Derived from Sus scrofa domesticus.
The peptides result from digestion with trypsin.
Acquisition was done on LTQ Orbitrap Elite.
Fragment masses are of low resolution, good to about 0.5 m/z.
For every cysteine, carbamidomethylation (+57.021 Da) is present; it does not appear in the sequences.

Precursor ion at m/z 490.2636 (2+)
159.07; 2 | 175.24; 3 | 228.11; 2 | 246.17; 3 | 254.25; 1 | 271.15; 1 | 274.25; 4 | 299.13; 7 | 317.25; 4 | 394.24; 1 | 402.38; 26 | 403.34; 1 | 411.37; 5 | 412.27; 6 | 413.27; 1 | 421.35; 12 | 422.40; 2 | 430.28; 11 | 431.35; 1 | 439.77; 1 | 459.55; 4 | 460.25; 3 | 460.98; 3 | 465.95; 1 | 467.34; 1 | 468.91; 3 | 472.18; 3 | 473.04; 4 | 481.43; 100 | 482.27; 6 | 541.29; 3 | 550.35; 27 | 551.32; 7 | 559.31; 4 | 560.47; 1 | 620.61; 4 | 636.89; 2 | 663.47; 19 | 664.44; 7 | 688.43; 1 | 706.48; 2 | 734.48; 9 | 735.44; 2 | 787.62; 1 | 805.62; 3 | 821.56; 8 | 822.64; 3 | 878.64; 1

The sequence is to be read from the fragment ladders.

Precursor at m/z 490.2636 and 2+, hence neutral mass 978.513 Da.

y ladder, read from the C-terminal end, beginning with water plus a proton (19.018):
y1 175.24: +156.22 = R
y2 274.25: +99.01 = V
y3 421.35: +147.10 = F
y4 550.35: +129.00 = E
y5 663.47: +113.12 = L/I
y6 734.48: +71.01 = A
y7 821.56: +87.08 = S
How far from the last y ion to MH+? 157.96 = possibly A + S, or G + T (order not shown)

b ladder, starting at 1.007 for a proton, read from the N-terminus:
b2 159.07: +158.06 = possibly A + S, or G + T (order not shown)
b3 246.17: +87.10 = S
b4 317.25: +71.08 = A
b5 430.28: +113.03 = L/I
b6 559.31: +129.03 = E
b8 805.62: +246.31 = possibly D + M, or F + V, or M(+15.99) + V (order not shown)
Final b -> MH+ less water: 155.89 = R

What the steps support is (158.06 Da)SALEFVR; they leave the rest open. Leu and Ile weigh the same, so both are written L.

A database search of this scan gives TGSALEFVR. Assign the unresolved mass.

- TG: calculated 158.069, observed 158.06
Peptide mass: 978.513 Da (calculated).

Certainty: near certain, 99%
Fragment matches: 159.07: b2, 175.24: y1, 228.11: b3-H2O, 246.17: b3, 274.25: y2, 299.13: b4-H2O, 317.25: b4, 402.38: y7-H2O^2+ or a5, 411.37: y7^2+, 412.27: b5-H2O, 413.27: b5-H2O iso1, 421.35: y3, 422.40: y3 iso1, 430.28: b5, 431.35: b5 iso1, 481.43: prec-H2O^2+, 541.29: b6-H2O, 550.35: y4, 551.32: y4 iso1, 559.31: b6, 560.47: b6 iso1, 663.47: y5, 664.44: y5 iso1, 688.43: b7-H2O, 734.48: y6, 735.44: y6 iso1, 805.62: b8, 821.56: y7, 822.64: y7 iso1